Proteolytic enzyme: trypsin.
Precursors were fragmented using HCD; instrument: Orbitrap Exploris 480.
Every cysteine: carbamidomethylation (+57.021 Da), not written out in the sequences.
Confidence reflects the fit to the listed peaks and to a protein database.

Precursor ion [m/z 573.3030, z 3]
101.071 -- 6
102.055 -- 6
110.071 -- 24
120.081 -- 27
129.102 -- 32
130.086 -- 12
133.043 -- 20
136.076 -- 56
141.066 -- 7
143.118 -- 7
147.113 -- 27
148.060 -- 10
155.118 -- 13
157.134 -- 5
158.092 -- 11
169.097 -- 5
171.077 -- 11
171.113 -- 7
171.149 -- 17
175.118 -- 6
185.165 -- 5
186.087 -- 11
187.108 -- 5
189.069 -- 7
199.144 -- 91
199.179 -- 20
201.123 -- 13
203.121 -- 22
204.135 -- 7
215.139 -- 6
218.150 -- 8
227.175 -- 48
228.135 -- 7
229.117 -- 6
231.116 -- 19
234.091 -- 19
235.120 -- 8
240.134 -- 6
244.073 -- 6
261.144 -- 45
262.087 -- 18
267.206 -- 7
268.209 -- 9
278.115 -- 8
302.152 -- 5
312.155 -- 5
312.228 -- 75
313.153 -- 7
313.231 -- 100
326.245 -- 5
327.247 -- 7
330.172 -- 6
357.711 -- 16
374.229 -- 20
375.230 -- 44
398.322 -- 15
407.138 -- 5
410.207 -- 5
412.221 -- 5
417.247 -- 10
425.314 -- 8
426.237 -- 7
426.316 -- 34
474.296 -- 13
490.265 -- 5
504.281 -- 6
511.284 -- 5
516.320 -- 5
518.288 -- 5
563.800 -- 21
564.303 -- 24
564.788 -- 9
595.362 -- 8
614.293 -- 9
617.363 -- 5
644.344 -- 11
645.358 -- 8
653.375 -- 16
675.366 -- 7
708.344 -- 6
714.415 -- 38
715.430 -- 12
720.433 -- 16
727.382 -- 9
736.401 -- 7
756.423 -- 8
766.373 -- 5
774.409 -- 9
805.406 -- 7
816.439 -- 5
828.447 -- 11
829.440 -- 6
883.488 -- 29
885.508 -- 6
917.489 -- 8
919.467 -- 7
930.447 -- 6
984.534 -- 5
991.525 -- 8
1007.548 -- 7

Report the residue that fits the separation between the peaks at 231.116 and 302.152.
Peak-to-peak difference 71.036; matches alanine (A), residue mass 71.037.

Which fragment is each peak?
ion	m/z
y1 +K	147.11
y2 +G	204.14
y4 +NV	417.25
y5 +V	516.32
y6 +T	617.36
y7 +P	714.42
y7++	357.71
y9 +YN	991.53
b2 +VM	231.12
b3 +A	302.15
b7	614.29
b8 +I	727.38
y1-H2O	129.10
y1-NH3	130.09
y2-NH3	187.11
a2	203.12
immonium Y	136.08

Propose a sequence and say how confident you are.
1) VMAPSAGIYNPTVNVGK [very high, 99%]

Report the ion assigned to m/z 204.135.
You are looking at y2 at m/z 204.135, which corresponds to the last 2 residues (GK), charge 1+.

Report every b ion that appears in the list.
b2, b3, b7 and b8.